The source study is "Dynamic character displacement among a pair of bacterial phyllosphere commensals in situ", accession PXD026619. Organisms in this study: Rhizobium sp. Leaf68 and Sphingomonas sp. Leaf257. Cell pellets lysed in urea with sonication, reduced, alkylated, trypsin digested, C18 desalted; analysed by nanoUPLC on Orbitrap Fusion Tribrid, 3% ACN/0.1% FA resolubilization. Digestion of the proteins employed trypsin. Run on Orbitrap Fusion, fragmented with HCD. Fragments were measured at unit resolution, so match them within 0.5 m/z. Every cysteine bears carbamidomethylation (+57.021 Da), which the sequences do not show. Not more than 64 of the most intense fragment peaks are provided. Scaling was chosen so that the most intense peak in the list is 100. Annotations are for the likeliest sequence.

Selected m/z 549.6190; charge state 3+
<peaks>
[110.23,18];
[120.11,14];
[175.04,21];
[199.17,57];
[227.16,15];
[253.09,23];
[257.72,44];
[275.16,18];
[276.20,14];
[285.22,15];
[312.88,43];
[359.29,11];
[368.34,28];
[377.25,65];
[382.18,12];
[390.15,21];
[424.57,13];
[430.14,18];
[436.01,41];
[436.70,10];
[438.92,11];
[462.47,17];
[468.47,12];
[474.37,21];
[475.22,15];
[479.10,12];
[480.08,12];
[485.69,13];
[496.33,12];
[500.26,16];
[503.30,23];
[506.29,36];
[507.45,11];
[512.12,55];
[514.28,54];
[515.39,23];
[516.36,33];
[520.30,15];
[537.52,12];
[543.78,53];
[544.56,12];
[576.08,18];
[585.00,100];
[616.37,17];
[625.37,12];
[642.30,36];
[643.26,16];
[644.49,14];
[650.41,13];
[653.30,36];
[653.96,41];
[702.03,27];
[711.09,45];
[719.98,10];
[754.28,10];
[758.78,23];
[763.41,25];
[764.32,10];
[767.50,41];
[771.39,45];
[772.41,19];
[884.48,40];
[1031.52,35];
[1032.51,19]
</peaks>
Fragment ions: y1 (175.04), y2 (276.20), y3 (377.25), y4 (514.28), y5 (642.30), y6 (771.39), y7 (884.48), y8 (1031.52), y8²⁺ (516.36), y9²⁺ (585.00), y10²⁺ (653.30), y10³⁺ (436.01), y11²⁺ (711.09), y12²⁺ (767.50), y12³⁺ (512.12), b2 (227.16), b5 (616.37), b6 (763.41), b6²⁺ (382.18), b7²⁺ (438.92), b8²⁺ (503.30), b10³⁺ (424.57), y11-H2O²⁺ (702.03), a2 (199.17), y4²⁺ or y6³⁺ (257.72), precursor-H2O³⁺ (543.78), imm H (110.23), imm F (120.11), y4 isotope (515.39), y5 isotope (643.26), b6 isotope (764.32), y6 isotope (772.41), y8 isotope (1032.51)
Likeliest peptide: ILDHHFIEQHTTR (confidence 0.99)
Theoretical neutral mass: 1645.8325 Da | Error: +1.6 ppm | Intensity explained: 66% | Residues the ladder does not order: none